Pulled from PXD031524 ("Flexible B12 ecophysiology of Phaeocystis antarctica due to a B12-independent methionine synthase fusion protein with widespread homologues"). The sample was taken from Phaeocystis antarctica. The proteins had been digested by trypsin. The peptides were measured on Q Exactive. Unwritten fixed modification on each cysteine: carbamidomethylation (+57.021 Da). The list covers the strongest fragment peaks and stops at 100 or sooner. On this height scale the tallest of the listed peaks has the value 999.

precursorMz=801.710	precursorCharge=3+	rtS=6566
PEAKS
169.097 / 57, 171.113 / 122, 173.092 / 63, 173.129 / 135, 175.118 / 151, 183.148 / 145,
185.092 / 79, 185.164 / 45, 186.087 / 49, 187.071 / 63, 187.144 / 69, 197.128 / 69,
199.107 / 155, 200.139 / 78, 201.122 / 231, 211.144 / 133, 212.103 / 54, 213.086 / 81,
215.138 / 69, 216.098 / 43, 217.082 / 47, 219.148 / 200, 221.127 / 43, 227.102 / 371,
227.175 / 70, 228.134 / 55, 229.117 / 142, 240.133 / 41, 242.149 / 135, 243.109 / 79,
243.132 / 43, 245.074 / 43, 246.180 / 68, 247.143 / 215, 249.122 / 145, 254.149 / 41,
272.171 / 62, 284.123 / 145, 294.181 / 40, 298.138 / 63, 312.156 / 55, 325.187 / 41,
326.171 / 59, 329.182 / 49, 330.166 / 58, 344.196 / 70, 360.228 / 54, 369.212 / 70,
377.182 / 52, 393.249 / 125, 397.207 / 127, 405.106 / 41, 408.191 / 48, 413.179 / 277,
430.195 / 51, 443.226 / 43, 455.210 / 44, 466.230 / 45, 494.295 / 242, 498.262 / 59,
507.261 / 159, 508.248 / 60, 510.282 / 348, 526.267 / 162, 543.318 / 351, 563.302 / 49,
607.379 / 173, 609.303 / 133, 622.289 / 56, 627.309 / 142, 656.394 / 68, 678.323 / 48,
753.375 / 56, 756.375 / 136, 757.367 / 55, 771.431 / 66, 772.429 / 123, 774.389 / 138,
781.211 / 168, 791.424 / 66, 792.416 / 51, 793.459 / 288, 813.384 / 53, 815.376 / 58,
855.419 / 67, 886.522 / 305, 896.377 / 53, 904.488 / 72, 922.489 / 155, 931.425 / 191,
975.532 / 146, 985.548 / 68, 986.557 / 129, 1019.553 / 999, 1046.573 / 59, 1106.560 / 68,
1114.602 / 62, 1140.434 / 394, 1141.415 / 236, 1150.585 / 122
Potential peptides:
1) VFIM[+15.9949]DNCEDLMPEWLTFVK	99%
Chemical formula: C109H163N23O32S3
Calculated mass: 2402.0997 Da
Explained intensity: 38%
Backbone bonds with an ion: 13 of 18
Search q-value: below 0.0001
Order not shown by the fragments: V1-F2, N6-D9, V18-K19
Assigned peaks: 197.128 -> y(3)^2+ | 219.148 -> a(2) | 246.180 -> y(2) | 247.143 -> b(2) | 360.228 -> b(3) | 393.249 -> y(3) | 405.106 -> int(CED) | 408.191 -> int(FIM[+15.9949]) | 413.179 -> int(PEW) | 494.295 -> y(4) | 507.261 -> b(4) | 510.282 -> y(8)^2+ | 526.267 -> int(PEWL) | 607.379 -> y(5) | 622.289 -> b(5) | 627.309 -> int(PEWLT) | 793.459 -> y(6) | 904.488 -> y(7)-H2O | 922.489 -> y(7) | 1019.553 -> y(8) | 1140.434 -> b(9) | 1150.585 -> y(9)